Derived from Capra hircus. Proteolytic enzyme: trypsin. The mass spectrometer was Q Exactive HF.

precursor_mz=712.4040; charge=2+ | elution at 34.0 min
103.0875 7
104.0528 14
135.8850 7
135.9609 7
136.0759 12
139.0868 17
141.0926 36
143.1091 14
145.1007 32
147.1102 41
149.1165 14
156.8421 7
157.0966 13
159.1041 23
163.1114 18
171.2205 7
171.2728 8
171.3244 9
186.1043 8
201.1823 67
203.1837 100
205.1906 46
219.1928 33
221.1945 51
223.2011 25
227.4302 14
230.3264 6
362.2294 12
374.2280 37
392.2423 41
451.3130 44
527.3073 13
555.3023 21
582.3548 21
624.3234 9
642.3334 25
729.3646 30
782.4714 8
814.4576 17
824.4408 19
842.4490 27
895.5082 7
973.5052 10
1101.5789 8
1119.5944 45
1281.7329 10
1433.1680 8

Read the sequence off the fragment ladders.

The precursor m/z of 712.4040 at charge 2+ translates to a neutral mass of 1422.793 Da.

y series (read from the C-terminus; start 19.018, water plus a proton):
y1 451.3130: +432.2952 = K(+304.21)
y2 582.3548: +131.0418 = M
y4 782.4714: +200.1166 = possibly L/I + S, or T + V (order not shown)
Step from the final y ion to the whole peptide (MH+): 641.33 = an unassigned stretch

The b ions, taken from the N-terminus, build up from a proton (1.007):
b1 392.2423: +391.2350 = S with the terminal +304.21
b2 555.3023: +163.0600 = Y
b3 642.3334: +87.0311 = S
b4 729.3646: +87.0312 = S
b5 842.4490: +113.0844 = L/I
Spacing between the final b ion and MH+ minus water: 563.34 = possibly K(+304.21) + M (order not shown)

[iTRAQ8plex]-SYSSLMK[iTRAQ8plex], calculated mass 1422.800 Da, is the peptide that was matched. These steps cannot tell L from I.

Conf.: 0.99
Ion assignments:
y1: 451.31
b1: 392.24
b4: 729.36
b5: 842.45
b3: 642.33
y2: 582.35
b2: 555.30
b5-H2O: 824.44
a5: 814.46
imm. M: 104.05
a2: 527.31
imm. Y: 136.08
b3-H2O: 624.32
y4: 782.47